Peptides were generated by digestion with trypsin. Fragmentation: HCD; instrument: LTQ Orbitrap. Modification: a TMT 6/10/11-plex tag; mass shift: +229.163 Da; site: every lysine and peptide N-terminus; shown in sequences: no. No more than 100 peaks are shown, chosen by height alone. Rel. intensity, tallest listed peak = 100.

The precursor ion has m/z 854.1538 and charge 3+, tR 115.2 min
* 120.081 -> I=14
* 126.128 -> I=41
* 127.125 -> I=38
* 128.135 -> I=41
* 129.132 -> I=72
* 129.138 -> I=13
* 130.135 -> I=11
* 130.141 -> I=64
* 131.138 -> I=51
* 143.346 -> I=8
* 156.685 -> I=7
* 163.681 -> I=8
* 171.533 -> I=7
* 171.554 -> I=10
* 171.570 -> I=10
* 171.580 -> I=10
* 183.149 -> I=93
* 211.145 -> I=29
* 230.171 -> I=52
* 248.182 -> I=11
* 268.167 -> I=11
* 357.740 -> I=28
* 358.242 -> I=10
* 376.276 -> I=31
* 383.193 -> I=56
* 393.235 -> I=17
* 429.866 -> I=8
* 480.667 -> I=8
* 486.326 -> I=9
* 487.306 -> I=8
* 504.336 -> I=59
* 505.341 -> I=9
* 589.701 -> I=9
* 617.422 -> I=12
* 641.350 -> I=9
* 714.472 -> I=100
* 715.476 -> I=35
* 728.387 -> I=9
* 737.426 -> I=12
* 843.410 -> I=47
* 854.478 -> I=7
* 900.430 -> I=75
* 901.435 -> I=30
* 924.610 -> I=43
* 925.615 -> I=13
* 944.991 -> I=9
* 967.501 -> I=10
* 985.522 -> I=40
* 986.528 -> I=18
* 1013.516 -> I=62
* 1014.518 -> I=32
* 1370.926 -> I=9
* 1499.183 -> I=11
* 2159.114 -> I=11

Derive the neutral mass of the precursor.
Computed: 2559.440 Da. Method: (m/z − 1.00728) × 3.

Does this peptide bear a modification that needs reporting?
No, none.

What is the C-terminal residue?
Lysine (K).

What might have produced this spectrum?
#1 YFTSDGLPIGDLQPLPIQK	0.99

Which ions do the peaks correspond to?
  120.081 F immonium
  126.128 reporter
  127.125 reporter
  128.135 reporter
  129.132 reporter
  129.138 reporter
  130.135 reporter
  130.141 reporter
  131.138 reporter
  183.149 internal-LP-CO
  211.145 internal-LP
  230.171 tag ion
  268.167 internal-GLP
  357.740 y_4²⁺
  358.242 y_4²⁺+i
  376.276 y_1
  383.193 internal-DGLP
  393.235 b_1
  486.326 y_2-H2O
  487.306 y_2-NH3
  504.336 y_2
  505.341 y_2+i
  617.422 y_3
  641.350 b_3
  714.472 y_4
  715.476 y_4+i
  728.387 b_4
  843.410 b_5
  900.430 b_6
  901.435 b_6+i
  924.610 y_6
  925.615 y_6+i
  985.522 a_7
  986.528 a_7+i
  1013.516 b_7
  1014.518 b_7+i

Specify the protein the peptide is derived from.
Mdm2-binding protein (MTBP, Q96DY7), residues 609 to 627.

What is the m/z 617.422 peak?
The peak at m/z 617.422 is y_3: the last 3 residues (IQK), charge 1+.

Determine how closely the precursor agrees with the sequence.
Calculation gives m/z 854.1524, hence an error of +1.6 ppm.